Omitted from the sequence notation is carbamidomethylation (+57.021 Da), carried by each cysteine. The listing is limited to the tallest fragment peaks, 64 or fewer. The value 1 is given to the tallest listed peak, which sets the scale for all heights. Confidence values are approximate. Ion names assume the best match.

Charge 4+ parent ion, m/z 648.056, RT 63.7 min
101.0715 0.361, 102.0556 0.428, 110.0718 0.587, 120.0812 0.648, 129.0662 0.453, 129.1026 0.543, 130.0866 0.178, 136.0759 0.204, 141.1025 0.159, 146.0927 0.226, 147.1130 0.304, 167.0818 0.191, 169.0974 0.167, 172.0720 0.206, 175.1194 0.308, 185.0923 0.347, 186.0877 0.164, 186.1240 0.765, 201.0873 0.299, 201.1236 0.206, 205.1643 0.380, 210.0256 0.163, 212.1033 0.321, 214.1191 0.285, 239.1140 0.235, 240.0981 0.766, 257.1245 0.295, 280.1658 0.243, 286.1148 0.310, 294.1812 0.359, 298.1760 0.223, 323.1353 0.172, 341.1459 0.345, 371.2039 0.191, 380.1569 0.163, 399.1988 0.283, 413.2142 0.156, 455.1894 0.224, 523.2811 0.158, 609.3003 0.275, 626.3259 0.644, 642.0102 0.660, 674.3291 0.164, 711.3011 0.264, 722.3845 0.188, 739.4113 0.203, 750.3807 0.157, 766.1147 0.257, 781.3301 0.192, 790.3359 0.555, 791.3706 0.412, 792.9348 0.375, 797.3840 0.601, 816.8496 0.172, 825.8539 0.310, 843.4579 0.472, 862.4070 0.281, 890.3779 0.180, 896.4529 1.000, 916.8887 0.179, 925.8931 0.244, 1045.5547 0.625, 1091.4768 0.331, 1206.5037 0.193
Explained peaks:
101.0715	imm Q
102.0556	imm E
110.0718	imm H
120.0812	imm F
129.1026	y1-H2O
130.0866	y1-NH3
147.1130	y1
186.1240	a2
214.1191	b2
294.1812	y2
371.2039	a4
399.1988	b4
413.2142	int(NANL)
609.3003	b6-NH3
626.3259	b6
711.3011	y14 2+
722.3845	b7-NH3
739.4113	b7
781.3301	y16-H2O 2+
790.3359	y16 2+
791.3706	y7
816.8496	y17-H2O 2+
825.8539	y17 2+
862.4070	y8
890.3779	y18 2+
916.8887	y19-H2O 2+
925.8931	y19 2+
1091.4768	y11
1206.5037	y12
Shortlist:
  NVNANLLAEAGTSQDGGDAGTSHDFK [0.99]
Molecular formula: C106H165N33O43
Calculated mass: 2588.1739 Da
Share of listed intensity explained: 46%
Bonds covered: 14 of 25
Protein match: Zinc finger and BTB domain-containing protein 10 (ZBTB10, Q96DT7)
Protein's organism: Homo sapiens

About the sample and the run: Source species: Homo sapiens. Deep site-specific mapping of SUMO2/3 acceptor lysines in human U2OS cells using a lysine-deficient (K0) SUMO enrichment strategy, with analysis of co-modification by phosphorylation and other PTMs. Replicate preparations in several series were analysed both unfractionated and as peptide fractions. Experimental condition: strain: U2OS; material: cells; method: Q Exactive HF. Proteolysis: trypsin. Fragment ions were generated by HCD.